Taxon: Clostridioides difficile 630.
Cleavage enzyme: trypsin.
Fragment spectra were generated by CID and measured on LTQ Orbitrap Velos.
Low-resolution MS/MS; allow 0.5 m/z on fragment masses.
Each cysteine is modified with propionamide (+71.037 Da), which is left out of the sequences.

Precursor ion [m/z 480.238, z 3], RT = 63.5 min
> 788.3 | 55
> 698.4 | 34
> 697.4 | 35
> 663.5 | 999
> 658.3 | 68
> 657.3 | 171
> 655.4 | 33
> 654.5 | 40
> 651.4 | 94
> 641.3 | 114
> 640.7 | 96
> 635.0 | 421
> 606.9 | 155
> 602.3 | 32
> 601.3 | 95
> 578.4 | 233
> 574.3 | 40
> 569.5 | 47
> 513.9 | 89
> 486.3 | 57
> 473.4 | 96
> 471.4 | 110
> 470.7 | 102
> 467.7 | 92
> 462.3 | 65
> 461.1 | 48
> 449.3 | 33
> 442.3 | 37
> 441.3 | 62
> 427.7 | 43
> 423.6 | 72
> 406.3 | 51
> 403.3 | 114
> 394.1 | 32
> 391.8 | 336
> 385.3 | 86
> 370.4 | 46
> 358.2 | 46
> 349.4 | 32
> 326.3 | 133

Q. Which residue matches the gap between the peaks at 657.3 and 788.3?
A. Peak-to-peak difference 131.0; matches methionine (M), residue mass 131.0.

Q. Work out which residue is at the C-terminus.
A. That is arginine (R).

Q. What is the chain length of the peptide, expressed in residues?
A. Residues: 12.

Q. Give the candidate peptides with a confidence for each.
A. IGLEEDMPIEHR (almost certain)

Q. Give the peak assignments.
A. 326.3 y5++; 385.3 a4; 391.8 y6++; 441.3 y3; 449.3 y7++; 513.9 y8++; 578.4 y9++; 635.0 y10++; 651.4 y5; 657.3 b6; 658.3 b6 isotope; 663.5 y11++; 788.3 b7

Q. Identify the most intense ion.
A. What appears at m/z 663.5 is y11++, namely the last 11 residues (GLEEDMPIEHR), charge 2+.

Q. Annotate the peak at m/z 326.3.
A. m/z 326.3: y5++, the last 5 residues (PIEHR), charge 2+.